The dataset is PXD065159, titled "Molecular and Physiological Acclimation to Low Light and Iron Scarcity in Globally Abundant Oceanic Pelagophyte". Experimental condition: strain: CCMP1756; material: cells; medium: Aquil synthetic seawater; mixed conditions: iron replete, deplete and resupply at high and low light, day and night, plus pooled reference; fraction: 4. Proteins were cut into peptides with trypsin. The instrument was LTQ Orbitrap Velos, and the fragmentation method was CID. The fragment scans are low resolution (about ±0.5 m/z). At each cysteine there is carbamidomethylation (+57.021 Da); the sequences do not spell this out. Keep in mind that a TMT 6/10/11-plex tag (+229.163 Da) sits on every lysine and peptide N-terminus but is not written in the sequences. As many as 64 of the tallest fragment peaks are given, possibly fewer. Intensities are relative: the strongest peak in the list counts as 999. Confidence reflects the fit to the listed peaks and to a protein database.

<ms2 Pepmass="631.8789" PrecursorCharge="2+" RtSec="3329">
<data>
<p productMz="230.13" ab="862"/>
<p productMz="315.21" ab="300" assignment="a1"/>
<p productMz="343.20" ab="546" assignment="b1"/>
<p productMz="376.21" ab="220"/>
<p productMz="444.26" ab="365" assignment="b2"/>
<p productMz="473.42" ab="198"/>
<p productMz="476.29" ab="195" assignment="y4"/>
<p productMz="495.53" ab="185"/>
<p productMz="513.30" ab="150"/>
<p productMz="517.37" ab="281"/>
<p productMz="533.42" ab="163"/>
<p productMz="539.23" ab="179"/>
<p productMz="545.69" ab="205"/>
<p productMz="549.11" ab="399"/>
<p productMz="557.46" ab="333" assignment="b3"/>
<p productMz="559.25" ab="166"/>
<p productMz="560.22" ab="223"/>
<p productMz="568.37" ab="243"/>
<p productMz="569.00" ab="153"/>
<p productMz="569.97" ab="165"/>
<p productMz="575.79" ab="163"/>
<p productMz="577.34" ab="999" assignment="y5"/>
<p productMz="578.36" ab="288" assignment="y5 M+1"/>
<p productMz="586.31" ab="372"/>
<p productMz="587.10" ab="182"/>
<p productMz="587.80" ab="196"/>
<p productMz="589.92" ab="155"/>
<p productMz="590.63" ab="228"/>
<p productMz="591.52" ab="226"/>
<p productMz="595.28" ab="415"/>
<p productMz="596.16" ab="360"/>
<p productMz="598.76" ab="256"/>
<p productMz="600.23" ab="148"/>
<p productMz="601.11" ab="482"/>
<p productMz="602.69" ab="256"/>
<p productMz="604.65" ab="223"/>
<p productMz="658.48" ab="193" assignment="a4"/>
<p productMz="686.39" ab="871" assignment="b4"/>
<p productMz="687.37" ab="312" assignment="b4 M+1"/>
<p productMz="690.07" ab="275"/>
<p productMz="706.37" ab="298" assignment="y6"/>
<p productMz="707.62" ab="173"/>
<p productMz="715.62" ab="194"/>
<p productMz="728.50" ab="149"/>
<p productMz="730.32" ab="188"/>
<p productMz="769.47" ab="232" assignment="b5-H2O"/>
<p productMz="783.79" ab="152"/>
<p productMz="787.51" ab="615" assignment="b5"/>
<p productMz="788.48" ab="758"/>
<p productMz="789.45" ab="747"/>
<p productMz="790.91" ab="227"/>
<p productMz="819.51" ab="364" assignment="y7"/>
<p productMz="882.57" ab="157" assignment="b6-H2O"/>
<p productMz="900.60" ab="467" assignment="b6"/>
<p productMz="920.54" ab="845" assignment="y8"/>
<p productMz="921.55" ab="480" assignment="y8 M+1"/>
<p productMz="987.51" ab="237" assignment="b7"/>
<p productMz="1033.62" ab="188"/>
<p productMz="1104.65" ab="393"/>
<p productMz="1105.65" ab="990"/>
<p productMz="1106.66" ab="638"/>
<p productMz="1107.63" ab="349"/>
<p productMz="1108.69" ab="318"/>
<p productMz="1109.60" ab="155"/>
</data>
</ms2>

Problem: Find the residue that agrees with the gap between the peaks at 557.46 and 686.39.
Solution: Delta = 128.93; match: glutamate (E) (residue mass 129.04).

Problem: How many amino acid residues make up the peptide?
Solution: A total of 9 residues.

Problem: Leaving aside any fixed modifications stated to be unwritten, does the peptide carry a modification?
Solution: The answer is no.

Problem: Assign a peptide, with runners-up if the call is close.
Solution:
* LTLETLSTR [99%]

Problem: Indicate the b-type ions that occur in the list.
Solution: b1, b2, b3, b4, b5, b6 and b7.

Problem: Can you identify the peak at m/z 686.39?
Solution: The m/z 686.39 peak is b4, meaning the first 4 residues (LTLE), charge 1+.

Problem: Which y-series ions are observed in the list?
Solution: y4, y5, y6, y7 and y8.